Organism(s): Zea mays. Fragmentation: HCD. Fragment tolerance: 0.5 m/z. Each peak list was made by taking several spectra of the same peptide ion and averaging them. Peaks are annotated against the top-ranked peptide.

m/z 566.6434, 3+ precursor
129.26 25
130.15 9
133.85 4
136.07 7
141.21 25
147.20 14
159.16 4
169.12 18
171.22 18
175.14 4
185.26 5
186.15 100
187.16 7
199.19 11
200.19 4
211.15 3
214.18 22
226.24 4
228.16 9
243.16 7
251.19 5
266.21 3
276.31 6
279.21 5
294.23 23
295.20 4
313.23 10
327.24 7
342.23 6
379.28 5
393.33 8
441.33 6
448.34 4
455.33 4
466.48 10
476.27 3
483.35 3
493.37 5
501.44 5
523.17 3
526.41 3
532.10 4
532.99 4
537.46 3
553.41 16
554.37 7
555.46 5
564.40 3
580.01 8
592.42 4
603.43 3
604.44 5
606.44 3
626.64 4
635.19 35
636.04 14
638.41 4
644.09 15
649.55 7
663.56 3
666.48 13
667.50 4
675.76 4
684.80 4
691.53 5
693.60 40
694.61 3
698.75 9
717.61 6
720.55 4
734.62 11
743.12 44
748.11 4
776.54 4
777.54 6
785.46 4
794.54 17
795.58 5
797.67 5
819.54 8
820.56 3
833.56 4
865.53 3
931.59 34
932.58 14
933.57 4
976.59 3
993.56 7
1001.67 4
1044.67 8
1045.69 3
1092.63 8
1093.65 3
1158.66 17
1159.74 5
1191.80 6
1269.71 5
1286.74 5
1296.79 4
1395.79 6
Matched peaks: 129.26 [y1-18] | 147.20 [y1] | 186.15 [a2] | 214.18 [b2] | 294.23 [y2] | 313.23 [b3] | 393.33 [y3] | 466.48 [y7(2+)] | 553.41 [y4] | 554.37 [y4 M+1] | 580.01 [y9(2+)] | 644.09 [y10(2+)] | 666.48 [y5] | 667.50 [y5 M+1] | 693.60 [y11(2+)] | 743.12 [y12(2+)] | 794.54 [y6] | 795.58 [y6 M+1] | 931.59 [y7] | 932.58 [y7 M+1] | 1044.67 [y8] | 1045.69 [y8 M+1] | 1158.66 [y9] | 1159.74 [y9 M+1] | 1286.74 [y10]
Rank 1: NVVVQNLHQIC[+57.0215]VFK [very high]
Backbone bonds with an ion: 12 of 13